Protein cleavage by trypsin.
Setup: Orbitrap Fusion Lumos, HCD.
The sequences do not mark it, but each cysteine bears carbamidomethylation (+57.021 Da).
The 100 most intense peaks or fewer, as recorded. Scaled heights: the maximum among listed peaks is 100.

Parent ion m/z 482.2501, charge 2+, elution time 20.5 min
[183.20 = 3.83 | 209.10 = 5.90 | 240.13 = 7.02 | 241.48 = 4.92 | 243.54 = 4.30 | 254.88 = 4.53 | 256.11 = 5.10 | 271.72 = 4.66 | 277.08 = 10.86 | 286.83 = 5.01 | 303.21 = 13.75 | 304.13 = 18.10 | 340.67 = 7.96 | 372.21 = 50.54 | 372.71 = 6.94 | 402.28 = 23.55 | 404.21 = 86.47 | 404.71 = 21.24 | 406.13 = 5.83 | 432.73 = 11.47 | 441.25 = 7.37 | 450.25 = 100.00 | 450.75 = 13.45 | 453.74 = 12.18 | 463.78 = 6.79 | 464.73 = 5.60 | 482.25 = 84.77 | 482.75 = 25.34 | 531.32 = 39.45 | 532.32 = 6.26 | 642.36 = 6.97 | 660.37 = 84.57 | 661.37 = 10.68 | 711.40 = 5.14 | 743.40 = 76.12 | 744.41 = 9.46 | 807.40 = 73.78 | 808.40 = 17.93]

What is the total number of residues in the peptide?
Residue count: 8.

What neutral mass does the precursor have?
962.486 Da, from (m/z − 1.00728) × 2.

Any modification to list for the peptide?
Yes, it is modified: oxidation on M3.

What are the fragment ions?
| m/z | ion |
|---|---|
| 303.21 | y2 |
| 402.28 | y3 |
| 531.32 | y4 |
| 660.37 | y5 |
| 807.40 | y6 |
| 404.21 | y6^2+ |
| 453.74 | y7^2+ |
| 304.13 | b3 |
| 642.36 | y5-18 |
| 743.40 | y6-64 |
| 372.21 | y6-64^2+ |
| 240.13 | b3-64 |
| 450.25 | parent-64^2+ |
| 482.25 | parent^2+ |
| 277.08 | int M(+15.99)E |
| 406.13 | int M(+15.99)EE |
| 372.71 | y6-64^2+ isotope |
| 404.71 | y6^2+ isotope |
| 450.75 | parent-64^2+ isotope |
| 482.75 | parent^2+ isotope |
| 532.32 | y4 isotope |
| 661.37 | y5 isotope |
| 744.41 | y6-64 isotope |
| 808.40 | y6 isotope |

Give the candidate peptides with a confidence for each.
GVM(+15.99)EEVKR - 0.99

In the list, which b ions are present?
b3.

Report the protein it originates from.
Sensitive to high expression protein 9, mitochondrial (CTHT_0037090, G0S7P7, Chaetomium thermophilum), residues 389 to 396.

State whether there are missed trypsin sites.
1 found, after K7.